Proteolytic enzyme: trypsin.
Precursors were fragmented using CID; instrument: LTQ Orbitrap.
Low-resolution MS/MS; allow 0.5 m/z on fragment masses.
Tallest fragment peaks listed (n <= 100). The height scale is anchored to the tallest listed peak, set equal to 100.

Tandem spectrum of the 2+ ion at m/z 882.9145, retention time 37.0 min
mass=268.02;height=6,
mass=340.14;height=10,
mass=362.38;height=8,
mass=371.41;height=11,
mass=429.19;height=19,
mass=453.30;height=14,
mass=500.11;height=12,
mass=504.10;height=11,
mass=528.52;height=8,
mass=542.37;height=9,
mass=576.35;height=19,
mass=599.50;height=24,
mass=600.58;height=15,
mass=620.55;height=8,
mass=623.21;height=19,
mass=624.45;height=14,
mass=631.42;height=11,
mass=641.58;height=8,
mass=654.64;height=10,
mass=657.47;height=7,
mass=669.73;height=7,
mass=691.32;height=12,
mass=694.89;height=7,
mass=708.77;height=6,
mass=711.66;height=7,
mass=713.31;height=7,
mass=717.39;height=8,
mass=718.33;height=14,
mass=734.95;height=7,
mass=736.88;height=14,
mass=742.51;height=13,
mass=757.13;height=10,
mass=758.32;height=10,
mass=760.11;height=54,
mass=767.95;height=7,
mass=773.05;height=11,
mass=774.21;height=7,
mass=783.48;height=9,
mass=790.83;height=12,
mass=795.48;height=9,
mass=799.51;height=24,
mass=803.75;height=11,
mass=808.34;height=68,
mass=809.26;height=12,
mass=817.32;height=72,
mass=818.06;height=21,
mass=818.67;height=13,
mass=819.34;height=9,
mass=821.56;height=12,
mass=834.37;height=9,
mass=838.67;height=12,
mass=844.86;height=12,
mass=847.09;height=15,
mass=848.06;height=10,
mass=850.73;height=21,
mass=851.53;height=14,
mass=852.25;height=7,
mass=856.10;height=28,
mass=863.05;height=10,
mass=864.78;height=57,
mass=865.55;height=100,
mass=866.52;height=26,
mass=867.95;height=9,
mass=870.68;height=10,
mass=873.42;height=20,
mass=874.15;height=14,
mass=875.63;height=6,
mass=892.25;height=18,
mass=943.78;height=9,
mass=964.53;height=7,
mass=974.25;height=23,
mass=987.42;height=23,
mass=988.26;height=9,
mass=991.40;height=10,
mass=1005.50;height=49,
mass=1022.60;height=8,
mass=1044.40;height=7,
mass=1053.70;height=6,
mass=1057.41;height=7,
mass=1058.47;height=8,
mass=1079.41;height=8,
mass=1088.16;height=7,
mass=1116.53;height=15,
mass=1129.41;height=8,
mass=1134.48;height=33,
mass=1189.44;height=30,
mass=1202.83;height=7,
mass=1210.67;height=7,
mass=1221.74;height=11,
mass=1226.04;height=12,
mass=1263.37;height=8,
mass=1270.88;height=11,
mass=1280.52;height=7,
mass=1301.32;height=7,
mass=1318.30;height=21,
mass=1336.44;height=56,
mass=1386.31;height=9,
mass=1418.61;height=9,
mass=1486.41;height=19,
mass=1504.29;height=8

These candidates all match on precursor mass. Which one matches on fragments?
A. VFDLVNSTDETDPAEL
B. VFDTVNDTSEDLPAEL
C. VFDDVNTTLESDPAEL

Option: C; peptide: VFDDVNTTLESDPAEL. b and y ion matches: 7 for A, 9 for B and 14 for C.

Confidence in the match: 0.99
Interpreted peaks:
1336.44	b12
760.11	y7
1005.50	b9
1134.48	b10
1189.44	y11
974.25	y9
987.42	b9-18
873.42	y8
576.35	b5
429.19	y4
892.25	b8
1116.53	b10-18
631.42	y6
988.26	b9-18 isotope
1057.41	y10-18